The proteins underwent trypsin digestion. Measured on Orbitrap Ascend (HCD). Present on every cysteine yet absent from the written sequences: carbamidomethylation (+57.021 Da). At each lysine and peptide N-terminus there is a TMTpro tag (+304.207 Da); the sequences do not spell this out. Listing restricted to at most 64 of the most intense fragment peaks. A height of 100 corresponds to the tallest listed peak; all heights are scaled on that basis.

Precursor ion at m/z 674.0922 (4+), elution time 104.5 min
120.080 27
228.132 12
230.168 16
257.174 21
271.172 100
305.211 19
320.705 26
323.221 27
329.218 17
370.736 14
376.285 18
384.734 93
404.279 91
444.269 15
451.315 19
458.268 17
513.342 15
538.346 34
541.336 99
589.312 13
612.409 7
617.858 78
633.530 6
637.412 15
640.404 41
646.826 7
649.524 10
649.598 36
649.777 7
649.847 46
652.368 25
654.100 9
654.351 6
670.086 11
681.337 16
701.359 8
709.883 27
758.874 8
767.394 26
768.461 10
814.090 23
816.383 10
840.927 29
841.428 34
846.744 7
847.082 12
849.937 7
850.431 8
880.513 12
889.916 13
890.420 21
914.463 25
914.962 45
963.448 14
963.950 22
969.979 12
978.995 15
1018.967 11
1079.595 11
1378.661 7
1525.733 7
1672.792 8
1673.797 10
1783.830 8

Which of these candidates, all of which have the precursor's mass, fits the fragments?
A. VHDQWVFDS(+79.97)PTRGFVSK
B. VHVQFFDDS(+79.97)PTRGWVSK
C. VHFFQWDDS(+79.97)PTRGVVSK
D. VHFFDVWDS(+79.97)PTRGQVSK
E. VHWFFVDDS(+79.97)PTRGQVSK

B, peptide VHVQFFDDS(+79.97)PTRGWVSK.

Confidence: 0.99
Labelled peaks: 271.17 = b2++ | 541.34 = b2 | 384.73 = b4++ | 404.28 = b1 | 617.86 = y8++ | 649.85 = parent-H3PO4++++ isotope | 914.96 = y13-H3PO4++ isotope | 640.40 = b3 | 649.60 = parent-H3PO4++++ | 841.43 = y12-H3PO4++ isotope | 538.35 = y2 | 840.93 = y12-H3PO4++ | 709.88 = y10-H3PO4++ | 120.08 = immonium F | 767.39 = y11-H3PO4++ | 320.71 = b3++ | 914.46 = y13-H3PO4++ | 652.37 = y9-H3PO4++ | 963.95 = y13++ isotope | 890.42 = y12++ isotope | 305.21 = cleaved tag | 451.32 = y1 | 376.29 = a1 | 458.27 = b5++ | 681.34 = b9-H3PO4++ | 513.34 = a2 | 637.41 = y3 | 963.45 = y13++ | 589.31 = b7++ | 889.92 = y12++ | 880.51 = y5 | 228.13 = internal VQ | 1018.97 = y14-NH3++ | 768.46 = b4 | 816.38 = y11++ | 701.36 = y9++ | 758.87 = y10++ | 612.41 = a3 | 646.83 = b8++